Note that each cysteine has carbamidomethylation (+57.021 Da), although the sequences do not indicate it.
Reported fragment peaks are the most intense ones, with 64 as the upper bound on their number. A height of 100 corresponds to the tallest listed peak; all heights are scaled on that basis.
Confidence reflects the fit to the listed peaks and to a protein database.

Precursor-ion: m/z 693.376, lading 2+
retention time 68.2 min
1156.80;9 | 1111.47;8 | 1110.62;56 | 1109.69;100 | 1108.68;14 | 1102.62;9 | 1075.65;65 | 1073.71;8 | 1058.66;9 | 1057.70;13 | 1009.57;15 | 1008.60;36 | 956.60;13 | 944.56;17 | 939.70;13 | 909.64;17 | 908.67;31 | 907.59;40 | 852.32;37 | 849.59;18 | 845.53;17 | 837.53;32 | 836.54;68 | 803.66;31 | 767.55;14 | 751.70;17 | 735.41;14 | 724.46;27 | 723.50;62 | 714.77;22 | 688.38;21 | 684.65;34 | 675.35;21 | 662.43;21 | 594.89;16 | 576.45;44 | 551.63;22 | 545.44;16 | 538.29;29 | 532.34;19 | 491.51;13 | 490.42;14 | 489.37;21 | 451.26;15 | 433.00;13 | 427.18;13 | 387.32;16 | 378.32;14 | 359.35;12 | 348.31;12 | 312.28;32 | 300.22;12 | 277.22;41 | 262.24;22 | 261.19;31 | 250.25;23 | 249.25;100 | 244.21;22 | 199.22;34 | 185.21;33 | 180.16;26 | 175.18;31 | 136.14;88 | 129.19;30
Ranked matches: {"YITTALFSSINR": 0.99}
Mods: none
Formula: C63H100N16O19
Theoretical neutral mass: 1384.7351 Da
Bond coverage: 8 of 11
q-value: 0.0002
Protein match: S-sulfo-L-cysteine synthase (O-acetyl-L-serine-dependent), chloroplastic (CS26, O22682)
Location: 386-397
Stretches of unproven order: Y1-I2, S9-N11
Identified fragments: y(1) 175.18, a(2) 249.25, b(2) 277.22, b(3) 378.32, a(4) 451.26, y(4) 489.37, b(5)-H2O 532.34, y(5) 576.45, prec-H2O++ 684.65, y(6) 723.50, y(6) 13C 724.46, y(7) 836.54, y(7) 13C 837.53, y(8) 907.59, a(9) 956.60, y(9) 1008.60, y(9) 13C 1009.57, y(10) 1109.69, y(10) 13C 1110.62

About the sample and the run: Biological source: Arabidopsis thaliana. Sample conditions: material: seedlings; time: 10 days old. Digestion of the proteins employed trypsin. Acquired on Orbitrap Fusion. Fragments were measured at unit resolution, so match them within 0.5 m/z.